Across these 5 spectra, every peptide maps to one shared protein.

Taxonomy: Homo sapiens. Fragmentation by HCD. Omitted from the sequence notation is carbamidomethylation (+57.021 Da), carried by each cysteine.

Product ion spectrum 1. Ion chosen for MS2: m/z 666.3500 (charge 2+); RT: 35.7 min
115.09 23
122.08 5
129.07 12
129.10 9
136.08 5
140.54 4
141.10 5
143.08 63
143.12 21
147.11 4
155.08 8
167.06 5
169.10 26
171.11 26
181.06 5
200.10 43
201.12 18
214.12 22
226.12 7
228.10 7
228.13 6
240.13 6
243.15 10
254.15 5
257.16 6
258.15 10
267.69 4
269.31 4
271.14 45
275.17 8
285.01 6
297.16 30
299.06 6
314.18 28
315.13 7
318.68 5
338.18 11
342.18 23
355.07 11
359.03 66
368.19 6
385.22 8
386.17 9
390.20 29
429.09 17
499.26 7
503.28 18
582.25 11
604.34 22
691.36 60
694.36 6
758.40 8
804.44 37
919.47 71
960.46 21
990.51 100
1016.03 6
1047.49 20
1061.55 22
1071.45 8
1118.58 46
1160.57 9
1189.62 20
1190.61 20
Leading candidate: AAAGAADISTLDQK
Reliability: 0.99
What each peak is: 115.09 [a2], 129.07 [internal-AG], 129.10 [y1-18], 143.08 [b2], 147.11 [y1], 200.10 [internal-AAG], 201.12 [internal-IS], 214.12 [b3], 243.15 [a4], 257.16 [y2-18], 258.15 [y2-17], 271.14 [b4], 275.17 [y2], 314.18 [a5], 315.13 [internal-GAAD], 342.18 [b5], 390.20 [y3], 503.28 [y4], 604.34 [y5], 691.36 [y6], 804.44 [y7], 919.47 [y8], 990.51 [y9], 1061.55 [y10], 1118.58 [y11], 1189.62 [y12]

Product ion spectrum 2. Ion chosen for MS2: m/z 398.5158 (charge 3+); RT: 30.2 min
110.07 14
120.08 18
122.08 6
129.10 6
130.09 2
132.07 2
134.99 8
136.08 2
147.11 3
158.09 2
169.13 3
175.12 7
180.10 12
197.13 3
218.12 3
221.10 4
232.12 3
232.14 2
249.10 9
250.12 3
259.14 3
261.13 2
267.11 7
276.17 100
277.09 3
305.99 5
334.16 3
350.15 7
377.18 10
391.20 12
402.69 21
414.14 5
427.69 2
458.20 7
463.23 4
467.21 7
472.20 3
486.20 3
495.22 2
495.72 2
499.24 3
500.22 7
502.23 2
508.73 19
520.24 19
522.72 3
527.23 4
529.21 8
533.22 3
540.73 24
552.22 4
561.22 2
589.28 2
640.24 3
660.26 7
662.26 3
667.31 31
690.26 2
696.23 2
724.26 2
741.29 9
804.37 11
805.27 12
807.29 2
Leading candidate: LM[+15.9949]EHFEDTR
Reliability: 0.99
What each peak is: 110.07 [Imm-H], 120.08 [Imm-F], 158.09 [y1-17], 175.12 [y1], 197.13 [b2-64], 249.10 [internal-EH-18], 259.14 [y2-17], 261.13 [b2], 267.11 [internal-EH], 276.17 [y2], 334.16 [y5^2+], 377.18 [precursor-64^3+], 391.20 [y3], 402.69 [y6^2+], 458.20 [y7-18^2+], 463.23 [b4-64], 467.21 [y7^2+], 499.24 [a4], 502.23 [y4-18], 508.73 [y8-64^2+], 520.24 [y4], 527.23 [b4], 529.21 [internal-HFED], 540.73 [y8^2+], 561.22 [internal-M[+15.9949]EHF], 667.31 [y5], 804.37 [y6]

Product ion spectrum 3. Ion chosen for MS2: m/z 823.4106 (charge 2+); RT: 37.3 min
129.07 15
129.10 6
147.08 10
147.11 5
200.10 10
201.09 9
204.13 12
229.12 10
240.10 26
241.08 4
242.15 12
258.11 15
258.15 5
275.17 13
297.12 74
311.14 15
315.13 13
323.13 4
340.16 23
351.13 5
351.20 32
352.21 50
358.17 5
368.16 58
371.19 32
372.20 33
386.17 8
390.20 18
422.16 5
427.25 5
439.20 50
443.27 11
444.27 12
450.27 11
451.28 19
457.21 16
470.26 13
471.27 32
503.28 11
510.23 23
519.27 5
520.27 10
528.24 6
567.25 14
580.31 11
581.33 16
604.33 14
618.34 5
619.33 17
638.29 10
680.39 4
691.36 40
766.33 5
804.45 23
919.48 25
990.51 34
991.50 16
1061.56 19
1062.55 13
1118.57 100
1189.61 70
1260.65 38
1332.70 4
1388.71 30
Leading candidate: EQGAAAGAADISTLDQK
Reliability: 0.99
What each peak is: 129.07 [internal-GA], 129.10 [y1-18], 147.11 [y1], 200.10 [internal-GAA], 229.12 [internal-DI], 240.10 [b2-18], 241.08 [b2-17], 258.11 [b2], 258.15 [y2-17], 275.17 [y2], 297.12 [b3-18], 315.13 [b3], 358.17 [a4], 368.16 [b4-18], 371.19 [internal-AADI], 386.17 [b4], 390.20 [y3], 439.20 [b5-18], 457.21 [b5], 503.28 [y4], 510.23 [b6-18], 528.24 [b6], 567.25 [b7-18], 604.33 [y5], 638.29 [b8-18], 691.36 [y6], 804.45 [y7], 919.48 [y8], 990.51 [y9], 1061.56 [y10], 1118.57 [y11], 1189.61 [y12], 1260.65 [y13], 1388.71 [y15]

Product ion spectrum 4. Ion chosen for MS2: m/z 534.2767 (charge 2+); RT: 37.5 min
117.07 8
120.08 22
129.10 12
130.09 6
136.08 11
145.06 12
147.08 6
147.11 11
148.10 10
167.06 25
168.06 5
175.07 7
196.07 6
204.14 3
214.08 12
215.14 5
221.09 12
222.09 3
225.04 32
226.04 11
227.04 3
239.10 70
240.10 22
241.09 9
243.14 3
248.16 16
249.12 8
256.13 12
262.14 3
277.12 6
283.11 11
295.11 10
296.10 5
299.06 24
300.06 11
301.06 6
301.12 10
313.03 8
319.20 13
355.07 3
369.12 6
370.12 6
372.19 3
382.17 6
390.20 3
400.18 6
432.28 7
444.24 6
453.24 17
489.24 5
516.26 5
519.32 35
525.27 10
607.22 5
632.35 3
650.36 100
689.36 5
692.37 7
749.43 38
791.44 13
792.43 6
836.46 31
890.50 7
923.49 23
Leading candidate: GSSSVMSLATK
Reliability: 0.99
What each peak is: 117.07 [a2], 129.10 [y1-18], 130.09 [y1-17], 145.06 [b2], 147.08 [internal-SS-28], 147.11 [y1], 175.07 [internal-SS], 214.08 [b3-18], 248.16 [y2], 301.12 [b4-18], 319.20 [y3], 400.18 [b5-18], 432.28 [y4], 453.24 [y9-18^2+], 519.32 [y5], 525.27 [precursor-18^2+], 632.35 [y6-18], 650.36 [y6], 749.43 [y7], 836.46 [y8], 923.49 [y9]

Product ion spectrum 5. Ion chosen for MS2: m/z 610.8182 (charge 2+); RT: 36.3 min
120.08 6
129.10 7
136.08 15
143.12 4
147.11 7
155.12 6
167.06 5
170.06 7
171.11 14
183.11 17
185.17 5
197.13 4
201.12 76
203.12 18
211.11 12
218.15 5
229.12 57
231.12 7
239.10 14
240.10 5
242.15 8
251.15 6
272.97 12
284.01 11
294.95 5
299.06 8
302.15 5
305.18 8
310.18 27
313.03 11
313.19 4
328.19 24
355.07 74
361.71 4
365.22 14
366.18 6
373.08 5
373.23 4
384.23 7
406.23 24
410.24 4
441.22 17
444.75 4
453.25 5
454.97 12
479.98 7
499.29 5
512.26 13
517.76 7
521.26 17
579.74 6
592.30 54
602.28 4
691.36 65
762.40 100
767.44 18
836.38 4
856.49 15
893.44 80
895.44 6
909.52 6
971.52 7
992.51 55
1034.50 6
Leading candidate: Q[+0.9840]VVMAVADTSAK
Reliability: 0.99
What each peak is: 129.10 [y1-18], 143.12 [internal-AV-28], 147.11 [y1], 171.11 [internal-AV], 201.12 [a2], 203.12 [internal-VM-28], 211.11 [b2-18], 218.15 [y2], 229.12 [b2], 231.12 [internal-VM], 242.15 [internal-AVA], 302.15 [internal-VMA], 305.18 [y3], 310.18 [b3-18], 328.19 [b3], 406.23 [y4], 441.22 [b4-18], 512.26 [b5-18], 521.26 [y5], 592.30 [y6], 691.36 [y7], 762.40 [y8], 893.44 [y9], 992.51 [y10]

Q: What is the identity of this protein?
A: HAUS augmin-like complex subunit 7 (HAUS7, Q99871).

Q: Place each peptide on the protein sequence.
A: LMEHFEDTR (150-158), EQGAAAGAADISTLDQK (241-257), AAAGAADISTLDQK (244-257), QVVMAVADTSAK (313-324), GSSSVMSLATK (341-351).

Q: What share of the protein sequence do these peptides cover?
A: Residue count: 49 covered of 358 total (14%).